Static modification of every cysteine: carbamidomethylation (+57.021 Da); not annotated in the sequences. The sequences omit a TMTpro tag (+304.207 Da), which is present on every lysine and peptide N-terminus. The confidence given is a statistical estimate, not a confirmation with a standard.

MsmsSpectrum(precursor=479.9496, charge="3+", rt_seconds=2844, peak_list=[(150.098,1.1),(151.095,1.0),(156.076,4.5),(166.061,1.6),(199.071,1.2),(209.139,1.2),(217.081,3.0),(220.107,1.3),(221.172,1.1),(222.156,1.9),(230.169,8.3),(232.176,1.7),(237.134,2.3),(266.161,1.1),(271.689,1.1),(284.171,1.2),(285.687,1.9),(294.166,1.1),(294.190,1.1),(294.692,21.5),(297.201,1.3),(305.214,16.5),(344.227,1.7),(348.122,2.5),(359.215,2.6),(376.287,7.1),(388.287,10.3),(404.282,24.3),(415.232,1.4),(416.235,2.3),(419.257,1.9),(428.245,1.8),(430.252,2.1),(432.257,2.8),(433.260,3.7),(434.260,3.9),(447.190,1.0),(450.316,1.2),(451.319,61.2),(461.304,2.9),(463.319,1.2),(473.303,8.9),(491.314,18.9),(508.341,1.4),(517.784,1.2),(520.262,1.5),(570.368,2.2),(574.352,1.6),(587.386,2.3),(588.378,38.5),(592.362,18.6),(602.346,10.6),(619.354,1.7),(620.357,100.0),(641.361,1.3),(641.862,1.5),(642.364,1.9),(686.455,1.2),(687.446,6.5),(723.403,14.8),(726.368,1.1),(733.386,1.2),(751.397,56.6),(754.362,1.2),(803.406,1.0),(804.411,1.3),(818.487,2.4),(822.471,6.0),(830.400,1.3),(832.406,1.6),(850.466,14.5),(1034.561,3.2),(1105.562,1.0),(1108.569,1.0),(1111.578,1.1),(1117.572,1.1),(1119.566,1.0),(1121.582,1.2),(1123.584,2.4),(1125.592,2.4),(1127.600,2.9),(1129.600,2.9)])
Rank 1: VM[+15.9949]EGIHK, 75%
Assignments: 294.692 is y2^2, 305.214 is intact tag, 376.287 is a1, 404.282 is b1, 447.190 is M[+15.9949]EGI internal, 451.319 is y1, 517.784 is y6^2, 570.368 is y2-18, 588.378 is y2, 822.471 is a5, 850.466 is b5, 1034.561 is y6

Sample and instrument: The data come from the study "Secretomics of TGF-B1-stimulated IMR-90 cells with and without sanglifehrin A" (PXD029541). Sample: Homo sapiens. The sample: strain: IMR-90; material: lung fibroblast culture supernatant (secretome); method: TMT multiplexed, Orbitrap Fusion Lumos; extract: tryptic peptides. Proteolytic enzyme: trypsin.